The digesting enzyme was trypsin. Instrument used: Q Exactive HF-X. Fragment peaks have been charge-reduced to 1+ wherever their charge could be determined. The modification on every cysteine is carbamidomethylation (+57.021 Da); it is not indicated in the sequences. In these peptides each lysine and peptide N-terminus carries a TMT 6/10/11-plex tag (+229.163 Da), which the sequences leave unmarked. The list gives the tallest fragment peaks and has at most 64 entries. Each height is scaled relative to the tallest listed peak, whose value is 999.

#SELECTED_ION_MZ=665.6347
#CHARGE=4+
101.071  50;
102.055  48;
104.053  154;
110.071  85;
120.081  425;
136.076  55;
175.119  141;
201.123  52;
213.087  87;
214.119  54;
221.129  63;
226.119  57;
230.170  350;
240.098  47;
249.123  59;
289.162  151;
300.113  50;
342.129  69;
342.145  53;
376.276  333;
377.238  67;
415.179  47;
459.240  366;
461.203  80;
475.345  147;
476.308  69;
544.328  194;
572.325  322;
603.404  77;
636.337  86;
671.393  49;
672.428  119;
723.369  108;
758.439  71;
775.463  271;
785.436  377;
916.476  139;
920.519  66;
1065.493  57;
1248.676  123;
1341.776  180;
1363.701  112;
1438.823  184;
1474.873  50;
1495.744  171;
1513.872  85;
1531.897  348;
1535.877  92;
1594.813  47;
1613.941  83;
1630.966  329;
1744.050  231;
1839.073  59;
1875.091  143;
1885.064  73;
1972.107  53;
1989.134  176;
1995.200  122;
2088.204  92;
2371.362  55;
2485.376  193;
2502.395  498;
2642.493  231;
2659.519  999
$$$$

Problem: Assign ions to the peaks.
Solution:
y1 175.119
y2 289.162
y4 775.463
y8 1474.873
y9 1531.897
y10 1630.966
y10³⁺ 544.328
y11 1744.050
y12 1875.091
y13 1989.134
y14 2088.204
b2 459.240
b3 572.325
b4 671.393
b5 785.436
b6 916.476
b13 1885.064
b15 2371.362
y4-NH3 758.439
y10-NH3 1613.941
y13-NH3 1972.107
precursor 2659.519
int VN 214.119
Imm-E 102.055
Imm-M 104.053
cleaved tag 230.170

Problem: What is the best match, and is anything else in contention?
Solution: {"NDIVNMLVGNKIDKENR": "99%"}

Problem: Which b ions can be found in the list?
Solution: b2, b3, b4, b5, b6, b13 and b15.

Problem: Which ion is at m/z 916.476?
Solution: m/z 916.476 is assigned as b6, that is, the first 6 residues (NDIVNM), charge 1+.

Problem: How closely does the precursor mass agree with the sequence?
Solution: The calculated value is m/z 665.6347, and the resulting error is +0.1 ppm.

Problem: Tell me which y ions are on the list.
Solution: y1, y2, y4, y8, y9, y10, y11, y12, y13 and y14.